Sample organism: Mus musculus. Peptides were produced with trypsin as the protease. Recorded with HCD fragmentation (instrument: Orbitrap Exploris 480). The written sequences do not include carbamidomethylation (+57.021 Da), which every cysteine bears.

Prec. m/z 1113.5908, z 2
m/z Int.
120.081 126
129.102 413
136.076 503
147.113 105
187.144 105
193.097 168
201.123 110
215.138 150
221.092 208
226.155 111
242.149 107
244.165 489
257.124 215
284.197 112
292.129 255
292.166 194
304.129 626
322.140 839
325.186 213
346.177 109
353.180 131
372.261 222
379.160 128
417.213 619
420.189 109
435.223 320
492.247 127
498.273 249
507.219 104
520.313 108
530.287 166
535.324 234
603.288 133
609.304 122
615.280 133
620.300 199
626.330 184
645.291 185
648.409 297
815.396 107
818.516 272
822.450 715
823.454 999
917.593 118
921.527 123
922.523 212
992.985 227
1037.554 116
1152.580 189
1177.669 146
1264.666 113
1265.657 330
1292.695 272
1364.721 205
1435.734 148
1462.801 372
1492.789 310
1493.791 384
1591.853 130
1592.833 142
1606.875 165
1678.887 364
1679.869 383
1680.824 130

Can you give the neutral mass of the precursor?
It is 2225.167 Da, since (m/z − 1.00728) × 2 gives that value.

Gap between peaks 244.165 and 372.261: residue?
The gap comes to 128.096. The residue that fits is lysine (K), residue mass 128.095.

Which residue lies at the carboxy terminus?
Lysine, written K.

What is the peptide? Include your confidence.
GYTLLSEGIDEMVGIIYKPK 99%

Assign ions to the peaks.
129.102  y(1)-H2O
136.076  immonium Y
147.113  y(1)
187.144  int. TL-CO
193.097  a(2)
215.138  int. TL
221.092  b(2)
226.155  y(2)-H2O
244.165  y(2)
284.197  int. GII
292.166  int. YK
304.129  b(3)-H2O
322.140  b(3)
372.261  y(3)
417.213  b(4)-H2O
435.223  b(4)
535.324  y(4)
648.409  y(5)
818.516  y(7)
917.593  y(8)
1177.669  y(10)
1292.695  y(11)
1462.801  y(13)
1591.853  y(14)
1678.887  y(15)
Probable second peptide in the scan: ISYQQLGAVLDDVPVQGFFK (2+), giving b(2) 201.123, b(4) 492.247, y(4) 498.273, b(5) 620.300, y(5) 626.330, y(7) 822.450, y(8) 921.527, y(11) 1264.666